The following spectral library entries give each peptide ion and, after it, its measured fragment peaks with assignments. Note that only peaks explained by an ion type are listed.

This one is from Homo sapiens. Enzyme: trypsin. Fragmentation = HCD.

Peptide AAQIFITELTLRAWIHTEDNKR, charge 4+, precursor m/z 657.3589
110.0713	9	imm H
115.0864	19	a2
120.0811	41	imm F
143.0814	33	b2
175.1189	26	y1
200.1035	10	internal AQ
233.1646	55	internal IF-CO
261.1604	30	internal IF
271.1402	64	b3
384.2224	9	b4
417.2532	9	y3
450.2206	20	y7++
661.6868	40	y16+++
699.3808	74	y17+++
748.3997	45	y18+++
748.7339	97	y18+++ isotope
762.3756	35	y6
786.1059	10	y19+++
820.4375	28	y13++
876.9790	20	y14++
899.4354	17	y7
941.4968	29	y15++
983.5165	17	y16-NH3++
992.0248	100	y16++
1048.5693	33	y17++
1122.1014	17	y18++
Confidence: 99%

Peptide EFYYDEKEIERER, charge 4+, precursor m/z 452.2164
120.0815	26	imm F
136.0763	100	imm Y
175.1198	6	y1
240.1359	3	internal EK-H2O
249.1245	6	a2
258.1459	3	internal EK
259.1083	4	b2-H2O
279.0986	4	internal YD
299.1401	20	internal YY-CO
327.1350	3	internal YY
351.6995	8	y5++
363.5294	4	y8+++
401.8719	14	y9+++
416.2211	12	y6++
456.2264	46	y10+++
480.2693	16	y7++
510.5818	23	y11+++
535.7847	5	y8-H2O++
544.7906	28	y8++
593.2994	3	y9-H2O++
593.7936	6	y9-NH3++
602.3044	71	y9++
683.8358	32	y10++
Confidence: 99%

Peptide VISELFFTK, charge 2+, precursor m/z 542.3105
129.1028	2	y1-H2O
185.1653	87	a2
213.1608	26	b2
217.0826	4	internal SE
248.1629	5	y2
330.1653	7	internal ISE
395.2308	13	y3
655.3794	13	y5
871.4572	100	y7
984.5564	6	y8
Confidence: 98%